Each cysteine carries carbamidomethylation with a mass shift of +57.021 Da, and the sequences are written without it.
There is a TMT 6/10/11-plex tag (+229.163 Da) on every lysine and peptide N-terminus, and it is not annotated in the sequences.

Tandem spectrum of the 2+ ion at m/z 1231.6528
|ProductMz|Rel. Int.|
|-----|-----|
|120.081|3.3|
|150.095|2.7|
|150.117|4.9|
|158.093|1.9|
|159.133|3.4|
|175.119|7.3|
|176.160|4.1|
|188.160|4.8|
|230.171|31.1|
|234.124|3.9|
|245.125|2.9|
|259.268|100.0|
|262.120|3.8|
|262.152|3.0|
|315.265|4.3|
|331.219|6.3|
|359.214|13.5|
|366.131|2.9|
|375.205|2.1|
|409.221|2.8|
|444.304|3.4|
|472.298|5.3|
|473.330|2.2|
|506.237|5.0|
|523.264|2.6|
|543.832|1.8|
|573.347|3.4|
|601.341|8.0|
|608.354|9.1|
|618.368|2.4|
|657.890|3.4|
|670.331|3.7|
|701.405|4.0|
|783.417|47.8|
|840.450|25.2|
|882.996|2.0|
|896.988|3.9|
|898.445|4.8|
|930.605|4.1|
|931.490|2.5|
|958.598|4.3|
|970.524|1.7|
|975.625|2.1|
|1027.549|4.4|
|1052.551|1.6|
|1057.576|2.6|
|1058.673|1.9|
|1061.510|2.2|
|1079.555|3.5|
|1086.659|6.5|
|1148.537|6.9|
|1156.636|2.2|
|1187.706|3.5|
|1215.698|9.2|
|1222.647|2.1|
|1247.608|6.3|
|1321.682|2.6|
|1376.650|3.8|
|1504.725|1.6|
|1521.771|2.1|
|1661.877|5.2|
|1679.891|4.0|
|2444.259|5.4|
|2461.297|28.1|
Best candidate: ELEKQEVSYDLFNFSR
Reliability: 99%
Could also be: none found
Chemical formula: C106[13C]8H174N24[15N]2O34
Error: +0.6 ppm
Backbone bonds with an ion: 15 of 15
From protein: Uncharacterized protein YjqC (yjqC, O34423)
Residues: 210-225
Precursor neutral mass: 2461.291 Da
Stretches of unproven order: none
What each peak is: 783.42: y6+; 230.17: tag ion; 840.45: b10++; 359.21: b1+; 1215.70: b6+; 601.34: b3+; 175.12: y1+; 1148.54: y9+; 1086.66: b5+; 331.22: a1+; 1247.61: y10+; 472.30: b2+; 1661.88: b10-H2O+; 506.24: y4-NH3+; 898.45: y7+; 1027.55: b13++; 958.60: b4+; 930.61: a4+; 1679.89: b10+; 701.41: b8++; 234.12: internal FN-CO; 896.99: b11++; 262.12: internal FN; 1376.65: y11+; 670.33: y5+; 1187.71: a6+; 444.30: a2+; 573.35: a3+; 120.08: Imm-F; 262.15: y2+; 245.13: y2-NH3+; 366.13: internal SYD; 409.22: y3+; 523.26: y4+; 931.49: y13++; 1061.51: y8+; 1222.65: parent-H2O++; 375.21: internal LFN; 158.09: y1-NH3+; 970.52: b12++; 1052.55: y15++

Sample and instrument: Origin (species): Bacillus subtilis PY79. Conditions of this sample: strain: PY79; material: mature spores; extract: high pH reversed-phase peptide fraction; fraction: 4. The digesting enzyme was trypsin. Tandem mass spectra were obtained on Orbitrap Fusion.